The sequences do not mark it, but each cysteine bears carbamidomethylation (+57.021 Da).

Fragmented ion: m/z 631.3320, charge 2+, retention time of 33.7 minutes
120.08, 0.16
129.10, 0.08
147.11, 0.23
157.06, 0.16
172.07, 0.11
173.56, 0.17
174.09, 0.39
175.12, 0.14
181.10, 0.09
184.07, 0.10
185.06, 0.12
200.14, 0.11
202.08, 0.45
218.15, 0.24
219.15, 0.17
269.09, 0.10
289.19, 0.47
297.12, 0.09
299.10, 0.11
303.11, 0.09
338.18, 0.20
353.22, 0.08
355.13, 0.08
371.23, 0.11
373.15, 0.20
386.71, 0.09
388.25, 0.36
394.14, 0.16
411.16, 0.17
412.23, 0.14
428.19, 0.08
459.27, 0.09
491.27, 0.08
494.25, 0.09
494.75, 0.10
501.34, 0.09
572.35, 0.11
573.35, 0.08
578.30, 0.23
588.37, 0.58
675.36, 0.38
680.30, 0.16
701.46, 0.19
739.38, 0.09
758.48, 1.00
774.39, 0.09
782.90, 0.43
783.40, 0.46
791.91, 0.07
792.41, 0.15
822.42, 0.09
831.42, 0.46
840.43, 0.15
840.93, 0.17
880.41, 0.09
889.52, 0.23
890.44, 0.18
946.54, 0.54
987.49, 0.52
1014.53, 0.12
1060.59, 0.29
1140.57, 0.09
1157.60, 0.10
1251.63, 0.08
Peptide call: NSNGMGLSIVAAK
Estimated probability: 99%
PTMs: none | Elemental formula: C52H92N16O18S | Monoisotopic mass: 1260.6496 Da | Precursor error: -0.1 ppm | Bond coverage: 11 of 12
Annotated peaks: {"129.10": "y1-H2O", "147.11": "y1", "172.07": "NG internal", "174.09": "a2", "184.07": "b2-H2O", "185.06": "b2-NH3", "200.14": "y2-H2O", "202.08": "b2", "218.15": "y2", "289.19": "y3", "299.10": "b3-NH3", "303.11": "NGM internal", "355.13": "b4-H2O", "371.23": "y4-NH3", "373.15": "b4", "388.25": "y4", "501.34": "y5", "588.37": "y6", "701.46": "y7", "758.48": "y8", "889.52": "y9", "946.54": "y10", "1060.59": "y11"}

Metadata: The digestion used trypsin. The spectra were recorded on Orbitrap Fusion.